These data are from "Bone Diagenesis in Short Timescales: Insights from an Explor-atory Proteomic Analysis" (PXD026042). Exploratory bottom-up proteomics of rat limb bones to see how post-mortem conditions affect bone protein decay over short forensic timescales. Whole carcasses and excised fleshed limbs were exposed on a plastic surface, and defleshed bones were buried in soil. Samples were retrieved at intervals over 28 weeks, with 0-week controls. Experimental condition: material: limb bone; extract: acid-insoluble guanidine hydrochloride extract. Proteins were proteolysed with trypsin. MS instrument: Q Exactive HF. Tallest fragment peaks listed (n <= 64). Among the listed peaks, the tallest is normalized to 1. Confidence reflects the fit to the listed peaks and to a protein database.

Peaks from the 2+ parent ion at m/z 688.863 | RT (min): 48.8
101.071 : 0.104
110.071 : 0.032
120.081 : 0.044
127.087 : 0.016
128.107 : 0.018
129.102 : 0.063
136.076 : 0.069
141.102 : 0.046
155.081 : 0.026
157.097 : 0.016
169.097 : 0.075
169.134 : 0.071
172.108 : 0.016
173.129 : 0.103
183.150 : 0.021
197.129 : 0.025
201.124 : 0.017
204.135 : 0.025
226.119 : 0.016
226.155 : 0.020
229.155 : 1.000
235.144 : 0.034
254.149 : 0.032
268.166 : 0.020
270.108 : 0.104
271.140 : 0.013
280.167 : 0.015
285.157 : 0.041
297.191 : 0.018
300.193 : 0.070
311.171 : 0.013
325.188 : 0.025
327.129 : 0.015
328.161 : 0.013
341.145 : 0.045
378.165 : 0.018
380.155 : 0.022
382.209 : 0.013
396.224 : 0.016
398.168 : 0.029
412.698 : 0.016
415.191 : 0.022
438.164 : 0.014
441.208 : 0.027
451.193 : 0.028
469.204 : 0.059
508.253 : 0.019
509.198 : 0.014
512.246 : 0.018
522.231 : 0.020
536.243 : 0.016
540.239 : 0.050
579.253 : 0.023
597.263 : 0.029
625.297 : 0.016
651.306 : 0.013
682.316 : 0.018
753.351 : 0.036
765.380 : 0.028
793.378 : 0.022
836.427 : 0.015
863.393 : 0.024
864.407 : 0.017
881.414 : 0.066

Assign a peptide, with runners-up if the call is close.
VGQPGDAGAAGPVAPL (firm, 99%)

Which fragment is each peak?
229.155 -> y2, 270.108 -> internal PGD, 101.071 -> imm(Q), 169.097 -> internal AP, 169.134 -> internal PV-CO, 300.193 -> y3, 881.414 -> b11, 129.102 -> a2, 469.204 -> internal PGDAGA, 141.102 -> internal AP-CO, 341.145 -> internal PGDA, 285.157 -> b3, 753.351 -> b9, 254.149 -> internal GPV, 398.168 -> internal QPGD, 155.081 -> internal PG, 197.129 -> internal PV, 325.188 -> internal AGPV, 268.166 -> internal PVA, 682.316 -> b8, 226.119 -> internal QP, 536.243 -> b6-H2O, 157.097 -> b2, 625.297 -> b7, 127.087 -> internal PG-CO, 382.209 -> b4, 271.140 -> internal AGAA

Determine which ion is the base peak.
It is y2 at m/z 229.155: the last 2 residues (PL), charge 1+.

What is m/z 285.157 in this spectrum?
m/z 285.157 represents b3, namely the first 3 residues (VGQ), charge 1+.